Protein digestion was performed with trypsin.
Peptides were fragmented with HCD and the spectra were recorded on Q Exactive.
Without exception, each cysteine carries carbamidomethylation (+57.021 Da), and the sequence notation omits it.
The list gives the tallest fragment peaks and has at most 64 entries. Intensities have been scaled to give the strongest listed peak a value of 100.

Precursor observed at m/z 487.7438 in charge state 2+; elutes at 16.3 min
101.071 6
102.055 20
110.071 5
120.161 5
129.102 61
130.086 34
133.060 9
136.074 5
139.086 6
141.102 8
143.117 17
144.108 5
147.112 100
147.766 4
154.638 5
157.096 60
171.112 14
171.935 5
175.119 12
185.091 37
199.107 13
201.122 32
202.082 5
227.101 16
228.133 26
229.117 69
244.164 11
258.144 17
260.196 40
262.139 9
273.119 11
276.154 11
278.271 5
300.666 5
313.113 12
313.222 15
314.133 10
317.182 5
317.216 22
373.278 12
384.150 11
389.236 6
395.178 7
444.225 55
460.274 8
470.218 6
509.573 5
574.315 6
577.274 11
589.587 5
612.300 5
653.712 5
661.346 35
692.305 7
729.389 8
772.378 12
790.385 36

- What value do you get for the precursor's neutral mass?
  The m/z less the proton mass (1.00728), all multiplied by 2, is 973.473 Da.

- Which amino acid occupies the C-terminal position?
  K = lysine.

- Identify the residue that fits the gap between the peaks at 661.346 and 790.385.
  Gap 129.039: glutamate (E), residue mass 129.043.

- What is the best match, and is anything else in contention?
  #1 SPESNALEK: 99%

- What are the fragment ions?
  imm E = 102.055, y1-H2O+ = 129.102, y1-NH3+ = 130.086, y1+ = 147.112, a2+ = 157.096, b2+ = 185.091, int(PE-CO) = 199.107, int(SN) = 202.082, int(PE) = 227.101, y2-H2O+ = 258.144, int(SNA) = 273.119, y2+ = 276.154, b3+ = 314.133, y3+ = 389.236, y8++ = 444.225, y4+ = 460.274, y5+ = 574.315, int(PESNAL) = 612.300, y6+ = 661.346, y7-H2O+ = 772.378, y7+ = 790.385

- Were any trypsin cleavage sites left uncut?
  None were missed.